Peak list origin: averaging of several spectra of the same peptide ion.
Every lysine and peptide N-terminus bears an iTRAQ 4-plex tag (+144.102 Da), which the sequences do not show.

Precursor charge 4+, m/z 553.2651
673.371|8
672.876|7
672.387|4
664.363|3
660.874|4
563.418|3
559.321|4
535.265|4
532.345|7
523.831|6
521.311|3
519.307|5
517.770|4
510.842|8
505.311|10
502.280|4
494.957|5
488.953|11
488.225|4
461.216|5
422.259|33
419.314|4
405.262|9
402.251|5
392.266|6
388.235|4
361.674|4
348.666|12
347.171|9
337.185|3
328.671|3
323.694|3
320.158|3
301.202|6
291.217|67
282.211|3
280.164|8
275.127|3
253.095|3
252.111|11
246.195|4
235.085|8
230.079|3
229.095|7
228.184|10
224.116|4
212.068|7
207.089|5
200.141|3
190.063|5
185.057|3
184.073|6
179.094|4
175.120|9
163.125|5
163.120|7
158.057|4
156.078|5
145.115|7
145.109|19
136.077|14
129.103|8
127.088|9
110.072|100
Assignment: SDNTS[+79.9663]HGNKLDNHMK
Posterior probability: 0.75
Not ruled out: SDNT[+79.9663]SHGNKLDNHMK (prob. 0.25)
Assigned peaks (first sequence): 110.072 immonium H; 291.217 y1; 422.259 y2; 145.109 intact tag; 252.111 int(NH); 347.171 b2; 673.371 y9^2 13C; 280.164 y3^2; 672.876 y9^2; 461.216 b3; 224.116 int(NH-28); 559.321 y3; 230.079 int(DN); 664.363 y9-17^2; 337.185 y4^2; 328.671 y4-17^2

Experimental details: organism=Plasmodium falciparum. The fragments were produced by HCD.